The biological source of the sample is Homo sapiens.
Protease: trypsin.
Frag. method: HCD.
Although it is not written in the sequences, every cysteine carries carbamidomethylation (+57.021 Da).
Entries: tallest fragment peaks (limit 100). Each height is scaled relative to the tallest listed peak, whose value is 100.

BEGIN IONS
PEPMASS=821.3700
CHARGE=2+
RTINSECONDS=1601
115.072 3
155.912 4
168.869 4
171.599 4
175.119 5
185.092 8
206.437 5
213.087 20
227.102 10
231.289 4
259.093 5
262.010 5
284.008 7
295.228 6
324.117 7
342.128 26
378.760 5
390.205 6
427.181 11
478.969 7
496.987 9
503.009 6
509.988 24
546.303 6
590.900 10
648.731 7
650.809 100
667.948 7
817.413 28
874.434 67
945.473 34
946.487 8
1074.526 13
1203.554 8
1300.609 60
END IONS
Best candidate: DPEPEQ[Deamidated]AGPSSGVTNR
ID confidence: high, 99%
Modified residues: deamidation on Q6; Elemental formula: C66H104N20O29; Monoisotopic mass: 1640.7278 Da; Explained intensity: 77%; Bonds covered: 10 of 15; Protein's organism: Homo sapiens; Observed mass: 1640.725 Da
Identified fragments:
mz,ion
650.81,y13++
874.43,y9
1300.61,y13
945.47,y10
817.41,y8
342.13,b3
213.09,b2
1074.53,y11
427.18,int. PEQ[Deamidated]A
227.10,int. PE
1203.55,y12
185.09,a2
324.12,b3-H2O
546.30,y5
390.21,y3
259.09,int. EQ[Deamidated]
175.12,y1